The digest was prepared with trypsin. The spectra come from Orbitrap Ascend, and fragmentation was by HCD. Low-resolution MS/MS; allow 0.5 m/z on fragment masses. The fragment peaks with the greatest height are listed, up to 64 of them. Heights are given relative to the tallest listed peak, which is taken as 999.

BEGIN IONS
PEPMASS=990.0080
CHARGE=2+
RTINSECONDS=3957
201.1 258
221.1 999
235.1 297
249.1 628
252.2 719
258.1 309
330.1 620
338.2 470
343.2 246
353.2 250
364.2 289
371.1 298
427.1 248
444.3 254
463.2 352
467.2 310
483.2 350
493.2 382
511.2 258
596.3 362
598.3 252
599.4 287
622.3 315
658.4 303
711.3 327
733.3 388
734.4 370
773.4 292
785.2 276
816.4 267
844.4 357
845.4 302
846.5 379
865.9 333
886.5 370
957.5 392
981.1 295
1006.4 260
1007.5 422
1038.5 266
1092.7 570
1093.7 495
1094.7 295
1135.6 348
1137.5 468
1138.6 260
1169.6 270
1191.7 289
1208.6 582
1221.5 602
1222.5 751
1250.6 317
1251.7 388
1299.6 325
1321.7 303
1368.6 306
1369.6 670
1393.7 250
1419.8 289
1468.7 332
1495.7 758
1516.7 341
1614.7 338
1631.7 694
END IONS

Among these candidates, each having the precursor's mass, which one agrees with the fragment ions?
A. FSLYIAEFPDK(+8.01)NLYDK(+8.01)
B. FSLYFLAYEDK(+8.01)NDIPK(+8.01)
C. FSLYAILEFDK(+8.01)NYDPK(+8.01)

B, sequence FSLYFLAYEDK(+8.01)NDIPK(+8.01). Counting the matched b and y ions gives 6 for A, 13 for B and 7 for C.

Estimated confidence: very high
Fragment assignments:
235.1: b2
252.2: y2
330.1: b3-H2O
493.2: b4-H2O
511.2: b4
658.4: b5
816.4: y13++
981.1: precursor-H2O++
1137.5: y9
1138.6: y9 13C
1191.7: y10-NH3
1208.6: y10
1321.7: y11
1468.7: y12
1614.7: b13
1631.7: y13